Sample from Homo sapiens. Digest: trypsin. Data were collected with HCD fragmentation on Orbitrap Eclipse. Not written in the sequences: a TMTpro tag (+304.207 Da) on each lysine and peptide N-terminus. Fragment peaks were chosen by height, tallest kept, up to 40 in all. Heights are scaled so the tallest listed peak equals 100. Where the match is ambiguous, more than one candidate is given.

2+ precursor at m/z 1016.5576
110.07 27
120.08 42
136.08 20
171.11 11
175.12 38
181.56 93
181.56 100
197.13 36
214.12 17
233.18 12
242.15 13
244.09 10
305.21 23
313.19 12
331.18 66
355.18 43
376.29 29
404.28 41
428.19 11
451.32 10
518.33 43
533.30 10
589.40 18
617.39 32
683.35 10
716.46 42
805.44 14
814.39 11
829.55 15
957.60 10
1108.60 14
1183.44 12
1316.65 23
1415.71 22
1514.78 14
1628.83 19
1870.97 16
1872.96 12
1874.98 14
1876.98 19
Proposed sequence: VNVVLQNFMYTMLR
Match confidence: 99%
Elemental formula: C86[13C]7H151N21[15N]2O23S2 | Theoretical neutral mass: 2031.0970 Da | Mass error: +1.8 ppm | Explained intensity: 48% | Bond coverage: 9 of 13 | From protein: Protein SDA1 homolog (SDAD1, Q9NVU7) | Position in protein: 157-170 | Organism: Homo sapiens | Neutral mass: 2031.101 Da | Order not fixed by the main ion series: N7-F8, Y10-L13
Assigned peaks: 518.33 (b2) | 120.08 (immonium F) | 716.46 (b4) | 404.28 (b1) | 175.12 (y1) | 617.39 (b3) | 376.29 (a1) | 305.21 (tag ion) | 1316.65 (y10) | 1415.71 (y11) | 136.08 (immonium Y) | 1628.83 (y13) | 589.40 (a3) | 214.12 (int NV) | 829.55 (b5) | 1514.78 (y12) | 242.15 (int LQ) | 313.19 (int NVV) | 814.39 (y6) | 957.60 (b6) | 683.35 (y5)